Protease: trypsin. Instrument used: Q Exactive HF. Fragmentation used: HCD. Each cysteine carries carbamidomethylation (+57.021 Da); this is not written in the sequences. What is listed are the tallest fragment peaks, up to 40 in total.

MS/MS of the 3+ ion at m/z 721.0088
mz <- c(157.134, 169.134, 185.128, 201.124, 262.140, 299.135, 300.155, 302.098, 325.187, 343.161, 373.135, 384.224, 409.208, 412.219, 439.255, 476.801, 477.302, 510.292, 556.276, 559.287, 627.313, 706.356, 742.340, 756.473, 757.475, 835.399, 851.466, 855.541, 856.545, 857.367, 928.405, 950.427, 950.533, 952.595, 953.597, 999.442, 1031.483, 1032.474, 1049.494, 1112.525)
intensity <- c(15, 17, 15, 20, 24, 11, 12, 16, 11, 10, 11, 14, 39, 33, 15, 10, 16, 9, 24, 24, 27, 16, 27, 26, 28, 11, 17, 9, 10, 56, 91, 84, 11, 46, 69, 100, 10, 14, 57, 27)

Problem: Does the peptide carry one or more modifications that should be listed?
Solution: None to report.

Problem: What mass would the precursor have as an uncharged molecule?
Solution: The m/z less the proton mass (1.00728), all multiplied by 3, is 2160.005 Da.

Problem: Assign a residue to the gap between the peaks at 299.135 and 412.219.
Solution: Observed difference: 113.084. Matching residue: leucine or isoleucine (L/I). Residue mass: 113.084.

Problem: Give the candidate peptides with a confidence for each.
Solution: SPNIFFEDVLAADDAFFDK (confidence 0.99)

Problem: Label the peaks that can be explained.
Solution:
- 262.14: y(2)+
- 409.21: y(3)+
- 556.28: y(4)+
- 627.31: y(5)+
- 742.34: y(6)+
- 857.37: y(7)+
- 928.41: y(8)+
- 999.44: y(9)+
- 1112.53: y(10)+
- 299.14: b(3)+
- 412.22: b(4)+
- 559.29: b(5)+
- 706.36: b(6)+
- 835.40: b(7)+
- 950.43: b(8)+
- 1049.49: b(9)+
- 1031.48: b(9)-H2O+
- 1032.47: b(9)-NH3+
- 384.22: a(4)+
- 302.10: internal-ADD
- 325.19: internal-PNI
- 373.14: internal-AADD
Looks chimeric with: LADVVVAPLLDVPVGGALLAVR/3 at m/z 719.77, with b(2)+ 185.13, b(3)+ 300.16, y(8)+ 756.47, y(9)+ 855.54, y(10)+ 952.60